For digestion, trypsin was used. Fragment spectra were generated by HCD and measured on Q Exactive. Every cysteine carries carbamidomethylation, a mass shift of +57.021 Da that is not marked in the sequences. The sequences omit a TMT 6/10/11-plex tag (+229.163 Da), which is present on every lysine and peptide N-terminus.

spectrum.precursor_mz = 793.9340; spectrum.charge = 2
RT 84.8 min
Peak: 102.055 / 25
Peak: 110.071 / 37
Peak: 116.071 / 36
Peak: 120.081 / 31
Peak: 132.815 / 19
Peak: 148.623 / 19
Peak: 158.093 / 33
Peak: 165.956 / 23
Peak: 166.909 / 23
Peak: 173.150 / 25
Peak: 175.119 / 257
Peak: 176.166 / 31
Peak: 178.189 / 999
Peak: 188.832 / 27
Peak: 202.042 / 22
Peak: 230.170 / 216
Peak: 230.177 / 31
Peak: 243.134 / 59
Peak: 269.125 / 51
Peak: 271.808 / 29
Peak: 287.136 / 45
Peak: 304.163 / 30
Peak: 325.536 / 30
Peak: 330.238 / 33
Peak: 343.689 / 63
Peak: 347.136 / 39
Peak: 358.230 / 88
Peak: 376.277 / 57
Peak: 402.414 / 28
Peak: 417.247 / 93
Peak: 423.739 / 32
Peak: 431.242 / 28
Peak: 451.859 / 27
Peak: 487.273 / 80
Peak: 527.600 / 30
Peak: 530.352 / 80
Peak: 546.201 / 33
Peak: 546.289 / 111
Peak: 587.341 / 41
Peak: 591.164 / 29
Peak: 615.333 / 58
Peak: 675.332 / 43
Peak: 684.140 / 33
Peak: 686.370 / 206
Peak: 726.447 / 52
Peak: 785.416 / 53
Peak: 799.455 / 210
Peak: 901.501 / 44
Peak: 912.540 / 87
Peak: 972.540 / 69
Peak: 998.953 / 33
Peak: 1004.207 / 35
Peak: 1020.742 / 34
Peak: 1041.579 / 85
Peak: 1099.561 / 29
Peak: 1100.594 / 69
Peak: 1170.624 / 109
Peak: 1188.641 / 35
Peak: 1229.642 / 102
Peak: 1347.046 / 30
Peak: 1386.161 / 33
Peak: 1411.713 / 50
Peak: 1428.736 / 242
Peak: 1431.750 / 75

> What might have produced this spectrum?
QEQALLEEIER (confident, 99%)

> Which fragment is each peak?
{"y1": 175.119, "y2": 304.163, "y3": 417.247, "y4": 546.289, "y5": 675.332, "y7": 901.501, "y8": 972.540, "y9": 1100.594, "y10": 1229.642, "b1": 358.230, "b2": 487.273, "b3": 615.333, "b4": 686.370, "b5": 799.455, "b6": 912.540, "b7": 1041.579, "b8": 1170.624, "y1-NH3": 158.093, "y2-NH3": 287.136, "a1": 330.238, "a3": 587.341, "prec-NH3^2+": 785.416, "int. LE": 243.134, "E immonium": 102.055, "intact tag": 230.170}

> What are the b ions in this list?
b1, b2, b3, b4, b5, b6, b7 and b8.

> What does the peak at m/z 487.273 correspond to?
The ion at m/z 487.273 is b2, corresponding to the first 2 residues (QE), charge 1+.

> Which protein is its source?
Plectin (PLEC, Q15149), residues 1387 to 1397.